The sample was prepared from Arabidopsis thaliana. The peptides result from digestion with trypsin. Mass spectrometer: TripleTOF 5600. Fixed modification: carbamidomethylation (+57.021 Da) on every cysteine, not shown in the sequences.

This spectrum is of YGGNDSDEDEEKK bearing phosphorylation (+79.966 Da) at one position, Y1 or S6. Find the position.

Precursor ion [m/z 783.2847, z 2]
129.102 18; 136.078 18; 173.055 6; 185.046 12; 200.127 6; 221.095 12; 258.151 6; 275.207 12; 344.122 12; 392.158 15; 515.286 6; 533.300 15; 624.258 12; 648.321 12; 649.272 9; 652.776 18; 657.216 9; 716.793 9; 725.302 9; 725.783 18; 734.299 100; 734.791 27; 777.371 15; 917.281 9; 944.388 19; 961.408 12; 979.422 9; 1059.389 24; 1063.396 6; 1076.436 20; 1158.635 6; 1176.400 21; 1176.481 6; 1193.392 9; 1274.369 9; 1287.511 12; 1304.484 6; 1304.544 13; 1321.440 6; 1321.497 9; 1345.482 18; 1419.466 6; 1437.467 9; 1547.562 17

So it is S6: YGGNDS(+79.97)DEDEEKK. A modification at S6 accounts for b4 at 392.158, y8 at 1059.389 and y11 at 1345.482, whereas one at Y1 does not.

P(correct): 99%
Ion assignments:
- y2, 275.21
- y4, 533.30
- y5, 648.32
- y6, 777.37
- y8, 1059.39
- y11, 1345.48
- b2, 221.10
- b4, 392.16
- b12, 1419.47
- y1-H2O, 129.10
- y4-H2O, 515.29
- y8-H3PO4, 961.41
- y9-H3PO4, 1076.44
- y11-H3PO4++, 624.26
- y12-H3PO4, 1304.54
- y12-H3PO4++, 652.78
- b11-H3PO4, 1193.39
- b12-H3PO4, 1321.50
- parent-H3PO4++, 734.30
- int. GGND, 344.12
- Y immonium, 136.08